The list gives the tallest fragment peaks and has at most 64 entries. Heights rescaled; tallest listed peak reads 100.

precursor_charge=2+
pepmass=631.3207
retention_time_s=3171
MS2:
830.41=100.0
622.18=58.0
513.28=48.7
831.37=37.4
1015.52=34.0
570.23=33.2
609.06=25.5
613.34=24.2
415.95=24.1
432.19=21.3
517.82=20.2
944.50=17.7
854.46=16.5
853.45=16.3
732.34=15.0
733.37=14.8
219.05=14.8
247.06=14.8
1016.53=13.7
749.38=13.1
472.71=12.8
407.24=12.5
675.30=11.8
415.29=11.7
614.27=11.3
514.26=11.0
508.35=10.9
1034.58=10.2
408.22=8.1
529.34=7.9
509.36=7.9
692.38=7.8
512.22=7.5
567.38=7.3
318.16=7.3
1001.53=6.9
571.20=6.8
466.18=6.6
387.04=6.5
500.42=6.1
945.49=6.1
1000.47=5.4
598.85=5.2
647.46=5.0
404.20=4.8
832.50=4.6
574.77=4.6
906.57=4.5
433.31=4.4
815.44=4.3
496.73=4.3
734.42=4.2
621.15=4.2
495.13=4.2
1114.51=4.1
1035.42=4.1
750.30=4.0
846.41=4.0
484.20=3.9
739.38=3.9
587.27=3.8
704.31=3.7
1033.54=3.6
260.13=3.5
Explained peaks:
- 513.28: y5
- 570.23: y6 +G
- 733.37: y7 +Y
- 830.41: y8 +P
- 415.95: y8^2+
- 944.50: y9 +N
- 472.71: y9^2+
- 1015.52: y10 +A
- 508.35: y10^2+
- 1114.51: y11 +V
- 247.06: b2 +FV
- 318.16: b3 +A
- 432.19: b4 +N
- 529.34: b5 +P
- 692.38: b6 +Y
- 749.38: b7 +G
- 846.41: b8 +P
- 1000.47: b10 +PG
- 415.29: b4-17
- 512.22: b5-17
- 675.30: b6-17
- 732.34: b7-17
- 219.05: a2
- 404.20: a4
- 622.18: precursor-18^2+
- 433.31: b4 iso1
- 514.26: y5 iso1
- 571.20: y6 iso1
- 734.42: y7 iso1
- 750.30: b7 iso1
- 831.37: y8 iso1
- 945.49: y9 iso1
- 1016.53: y10 iso1
Candidate: FVANPYGPPGSR
Assignment confidence: 99%
Runners-up: none close
Chemical formula: C58H84N16O16
Intensity explained: 70%
Bonds covered: 9 of 11
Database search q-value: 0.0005

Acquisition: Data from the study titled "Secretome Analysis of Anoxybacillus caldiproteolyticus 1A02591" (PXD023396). This sample is of Thermaerobacillus caldiproteolyticus origin. Sample conditions: strain: 1A02591; material: culture supernatant (secretome); medium: casein medium (0.3% casein, 0.2% yeast extract, artificial seawater, pH 7.5); time: 12 h growth at 55°C; extract: TCA/acetone precipitated proteins, trypsin digest; genome: JAEILW000000000. The protease here was trypsin. Instrument and fragmentation method: LTQ Orbitrap Elite, CID. The fragment scans are low resolution (about ±0.5 m/z).